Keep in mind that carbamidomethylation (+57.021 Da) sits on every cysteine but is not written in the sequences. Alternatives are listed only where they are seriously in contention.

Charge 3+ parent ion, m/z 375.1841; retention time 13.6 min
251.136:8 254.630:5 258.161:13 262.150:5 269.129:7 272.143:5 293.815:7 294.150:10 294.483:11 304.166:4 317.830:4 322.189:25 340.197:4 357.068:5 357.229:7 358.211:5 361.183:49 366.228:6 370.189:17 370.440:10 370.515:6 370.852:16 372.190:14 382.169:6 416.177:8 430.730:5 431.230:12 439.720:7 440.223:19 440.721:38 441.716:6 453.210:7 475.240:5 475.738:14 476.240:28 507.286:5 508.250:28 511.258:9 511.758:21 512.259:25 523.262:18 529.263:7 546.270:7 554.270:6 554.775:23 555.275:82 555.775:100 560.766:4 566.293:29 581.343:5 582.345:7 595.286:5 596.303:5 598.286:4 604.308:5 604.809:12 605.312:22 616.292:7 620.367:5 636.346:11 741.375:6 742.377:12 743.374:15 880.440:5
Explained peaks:
304.166	y2+ +ER
361.183	y3+ +G
508.250	y4+ +F
254.630	y4++
595.286	y5+ +S
476.240	y8++ +KDL
416.177	b4+
529.263	b5+ +L
616.292	b6+ +S
511.258	b5-H2O+
598.286	b6-H2O+
Peptide matches: {"GDKDLSFGER": "confident, 99%"}
Modifications: none | Error: -0.1 ppm | Bonds covered: 6 of 9 | From protein: Transcriptional regulator, CarD family (MXAN_2627, Q1D927) | Position in protein: 119-128 | Protein's organism: Myxococcus xanthus | Residues whose order the peaks leave open: G1-D2, K3-D4, E9-R10

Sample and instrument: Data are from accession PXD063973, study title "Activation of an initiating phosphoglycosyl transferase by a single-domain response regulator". The biological source of the sample is Myxococcus xanthus DK 1622. Sample conditions: strain: DK1622 background; material: cells. The peptides result from digestion with trypsin. Instrument and fragmentation method: Orbitrap Exploris 480, HCD.